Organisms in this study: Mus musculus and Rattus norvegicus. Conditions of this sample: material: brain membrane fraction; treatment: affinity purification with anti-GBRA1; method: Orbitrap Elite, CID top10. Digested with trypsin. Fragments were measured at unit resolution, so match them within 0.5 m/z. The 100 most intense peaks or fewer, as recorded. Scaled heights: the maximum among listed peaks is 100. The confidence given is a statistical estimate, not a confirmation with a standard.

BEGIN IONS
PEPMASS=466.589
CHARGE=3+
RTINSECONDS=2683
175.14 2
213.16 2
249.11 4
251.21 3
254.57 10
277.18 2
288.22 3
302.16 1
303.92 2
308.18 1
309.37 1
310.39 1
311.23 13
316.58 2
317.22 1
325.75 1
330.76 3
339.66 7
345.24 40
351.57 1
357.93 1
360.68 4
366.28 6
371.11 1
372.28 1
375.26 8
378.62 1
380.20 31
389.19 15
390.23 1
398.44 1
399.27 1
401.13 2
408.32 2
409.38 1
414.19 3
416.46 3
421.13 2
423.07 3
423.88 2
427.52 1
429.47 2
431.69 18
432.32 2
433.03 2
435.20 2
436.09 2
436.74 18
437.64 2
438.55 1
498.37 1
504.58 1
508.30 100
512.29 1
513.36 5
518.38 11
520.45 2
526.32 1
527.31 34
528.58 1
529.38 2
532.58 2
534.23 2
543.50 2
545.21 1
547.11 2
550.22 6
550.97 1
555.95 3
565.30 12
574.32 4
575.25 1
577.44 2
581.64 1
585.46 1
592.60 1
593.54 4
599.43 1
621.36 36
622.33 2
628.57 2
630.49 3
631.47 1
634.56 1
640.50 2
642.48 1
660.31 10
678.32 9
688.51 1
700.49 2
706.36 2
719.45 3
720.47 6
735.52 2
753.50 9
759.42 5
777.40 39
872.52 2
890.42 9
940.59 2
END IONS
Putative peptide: LHPD(+57.02)GTVLYGLR (45%); or LH(+57.02)PDGTVLYGLR (15%); or (+57.02)-LHPDGTVLYGLR (10%)
Fragment ions under the best match:
- 251.21: b2
- 254.57: y4++
- 288.22: y2
- 311.23: y5++
- 339.66: b6++
- 345.24: y3
- 360.68: y6++
- 380.20: b7-H2O++
- 389.19: b7++
- 436.74: b8-H2O++
- 508.30: y4
- 518.38: b9-H2O++
- 527.31: b9++
- 555.95: b10++
- 565.30: y10-H2O++
- 574.32: y10++
- 621.36: y5
- 622.33: y5 isotope
- 660.31: b6-H2O
- 678.32: b6
- 720.47: y6
- 759.42: b7-H2O
- 777.40: b7
- 890.42: b8